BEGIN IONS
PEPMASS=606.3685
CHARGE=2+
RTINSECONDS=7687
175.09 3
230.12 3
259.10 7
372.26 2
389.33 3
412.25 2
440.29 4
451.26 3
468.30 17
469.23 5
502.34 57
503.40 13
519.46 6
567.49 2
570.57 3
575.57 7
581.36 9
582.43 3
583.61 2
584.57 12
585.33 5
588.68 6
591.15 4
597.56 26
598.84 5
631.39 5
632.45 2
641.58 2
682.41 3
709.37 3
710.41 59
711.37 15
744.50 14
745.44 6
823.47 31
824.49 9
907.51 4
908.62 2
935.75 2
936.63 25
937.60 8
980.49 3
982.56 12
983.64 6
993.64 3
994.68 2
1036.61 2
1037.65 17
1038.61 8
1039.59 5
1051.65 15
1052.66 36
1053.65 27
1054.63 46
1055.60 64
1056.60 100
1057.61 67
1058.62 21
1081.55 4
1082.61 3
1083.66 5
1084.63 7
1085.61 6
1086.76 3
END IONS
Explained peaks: y1 (175.09), y3 (389.33), y4 (502.34), y5 (631.39), y6 (744.50), b1 (468.30), b2 (581.36), b3 (710.41), b4 (823.47), b5 (936.63), b6 (1037.65), y2-NH3 (259.10), y3-NH3 (372.26), a1 (440.29), a3 (682.41), precursor-H2O^2+ (597.56), b1 M+1 (469.23), y4 M+1 (503.40), b2 M+1 (582.43), y5 M+1 (632.45), b3 M+1 (711.37), y6 M+1 (745.44), b4 M+1 (824.49), b5 M+1 (937.60), b6 M+1 (1038.61)
Proposed peptide: [+304.2071]-YIELLTR
Estimated confidence: 99%
Molecular formula: C50[13C]7H95N11[15N]2O15
Precursor error: -1.8 ppm
Intensity explained: 41%
Backbone bonds with an ion: 6 of 6
Protein match: Desmoplakin (DSP, P15924)
Precursor neutral mass: 1210.722 Da
Residues the ladder does not order: none

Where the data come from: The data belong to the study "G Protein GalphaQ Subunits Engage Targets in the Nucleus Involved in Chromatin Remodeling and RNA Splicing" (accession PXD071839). Material from Homo sapiens was analysed. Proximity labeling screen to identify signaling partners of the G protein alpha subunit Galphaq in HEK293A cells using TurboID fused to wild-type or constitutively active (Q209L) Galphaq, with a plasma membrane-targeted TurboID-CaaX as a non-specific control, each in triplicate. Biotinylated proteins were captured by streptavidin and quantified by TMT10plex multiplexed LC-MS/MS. Biotin labeling (500 µM, 1 h), streptavidin pulldown, on-bead trypsin digestion, TMT10plex labeling, high-pH reversed-phase fractionation into 8 fractions; nano-LC C18 on Orbitrap Fusion with multinotch SPS-MS3; Proteome Discoverer 2.4. Conditions of this sample: strain: HEK293A; material: cells; extract: streptavidin pulldown of biotinylated proteins; multiplexed conditions: Galphaq(Q209L)-TurboID, Galphaq(wild type)-TurboID, TurboID-CaaX control. Protease for the digest: trypsin. Acquired on Orbitrap Fusion with CID. Fragment tolerance: 0.5 m/z.